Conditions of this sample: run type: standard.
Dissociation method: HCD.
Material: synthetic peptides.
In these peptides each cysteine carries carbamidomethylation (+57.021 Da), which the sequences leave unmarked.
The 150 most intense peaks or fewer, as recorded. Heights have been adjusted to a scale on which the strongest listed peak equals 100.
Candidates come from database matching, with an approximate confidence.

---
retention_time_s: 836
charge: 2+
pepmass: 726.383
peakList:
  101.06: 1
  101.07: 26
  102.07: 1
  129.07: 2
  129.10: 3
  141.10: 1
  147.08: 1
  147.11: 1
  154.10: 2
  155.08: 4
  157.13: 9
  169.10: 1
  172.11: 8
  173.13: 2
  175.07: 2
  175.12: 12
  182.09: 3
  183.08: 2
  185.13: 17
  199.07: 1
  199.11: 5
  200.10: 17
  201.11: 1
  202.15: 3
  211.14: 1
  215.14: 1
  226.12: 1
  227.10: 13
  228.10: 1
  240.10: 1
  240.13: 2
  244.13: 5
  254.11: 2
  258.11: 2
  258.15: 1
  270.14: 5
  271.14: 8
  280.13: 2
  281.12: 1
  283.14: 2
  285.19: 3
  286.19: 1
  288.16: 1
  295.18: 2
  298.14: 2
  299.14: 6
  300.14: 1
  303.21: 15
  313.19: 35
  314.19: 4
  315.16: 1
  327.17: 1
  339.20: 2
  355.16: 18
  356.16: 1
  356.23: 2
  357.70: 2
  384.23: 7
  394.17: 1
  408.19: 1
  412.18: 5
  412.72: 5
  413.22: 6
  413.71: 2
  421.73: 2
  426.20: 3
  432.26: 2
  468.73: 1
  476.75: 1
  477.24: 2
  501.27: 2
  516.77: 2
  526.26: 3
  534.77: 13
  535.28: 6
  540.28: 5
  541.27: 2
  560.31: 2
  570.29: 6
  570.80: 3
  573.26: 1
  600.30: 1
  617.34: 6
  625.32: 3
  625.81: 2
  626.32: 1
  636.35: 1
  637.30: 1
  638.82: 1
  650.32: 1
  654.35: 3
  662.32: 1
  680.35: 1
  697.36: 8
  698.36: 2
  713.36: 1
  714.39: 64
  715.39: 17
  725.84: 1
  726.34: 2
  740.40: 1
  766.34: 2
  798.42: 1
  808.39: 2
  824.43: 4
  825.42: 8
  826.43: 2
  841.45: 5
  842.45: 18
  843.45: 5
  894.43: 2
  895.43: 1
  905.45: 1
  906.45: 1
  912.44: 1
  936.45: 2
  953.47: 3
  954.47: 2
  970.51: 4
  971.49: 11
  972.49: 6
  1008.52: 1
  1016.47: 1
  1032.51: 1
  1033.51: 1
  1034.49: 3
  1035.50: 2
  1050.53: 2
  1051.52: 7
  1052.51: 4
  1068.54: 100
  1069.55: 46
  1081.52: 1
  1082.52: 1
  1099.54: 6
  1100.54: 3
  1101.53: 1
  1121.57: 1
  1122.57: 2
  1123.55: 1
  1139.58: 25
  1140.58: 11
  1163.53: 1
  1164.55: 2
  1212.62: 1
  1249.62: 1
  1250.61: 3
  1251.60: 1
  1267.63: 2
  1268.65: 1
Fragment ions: imm(Q) at 101.07, imm(Q) isotope at 102.07, internal-AP-CO at 141.10, internal-PG at 155.08, a2 at 157.13, internal-AP at 169.10, internal-AQ-CO at 172.11, y1 at 175.12, b2 at 185.13, internal-PE-CO at 199.11, internal-AQ at 200.10, internal-AQ isotope at 201.11, internal-QP at 226.12, internal-PE at 227.10, internal-EQ-H2O at 240.10, internal-EK-H2O at 240.13, internal-EQ at 258.11, internal-EK at 258.15, internal-AQA at 271.14, internal-APE-H2O at 280.13, internal-QPG at 283.14, a3 at 285.19, y2-NH3 at 286.19, b3-H2O at 295.18, internal-APE at 298.14, y2 at 303.21, b3 at 313.19, b3 isotope at 314.19, internal-PEQ at 355.16, internal-PEQ isotope at 356.16, a4 at 356.23, y6++ at 357.70, b4 at 384.23, internal-EQPG at 412.18, y7-H2O++ at 412.72, y7-NH3++ at 413.22, y7++ at 421.73, internal-QAPE at 426.20, y3 at 432.26, y8-H2O++ at 477.24, y9-NH3++ at 526.26, y9++ at 534.77, y9++ isotope at 535.28, internal-PGQEK at 540.28, y4 at 560.31, y10++ at 570.29, y10++ isotope at 570.80, y5 at 617.34, y11-H2O++ at 625.32, y11-H2O++ isotope at 625.81, y11-H2O++ 2nd isotope at 626.32, y6-NH3 at 697.36, y6-NH3 isotope at 698.36, y6 at 714.39, y6 isotope at 715.39, y7-H2O at 824.43, y7-NH3 at 825.42, y7-NH3 isotope at 826.43, y7 at 842.45, y7 isotope at 843.45, y8-H2O at 953.47, y8-H2O isotope at 954.47, y8 at 971.49, y8 isotope at 972.49, y9-H2O at 1050.53, y9-NH3 at 1051.52, y9 at 1068.54, y9 isotope at 1069.55, y10-H2O at 1121.57, y10 at 1139.58, y10 isotope at 1140.58, y11-H2O at 1249.62, y11-NH3 at 1250.61, y11 at 1267.63
Best candidate: LAQAPEQPGQEKR - 99%
Mods: none
Formula: C61H102N20O21
Matched intensity: 82%
Backbone bonds with an ion: 11 of 12
Neutral mass: 1450.751 Da
Residues whose order the peaks leave open: L1-A2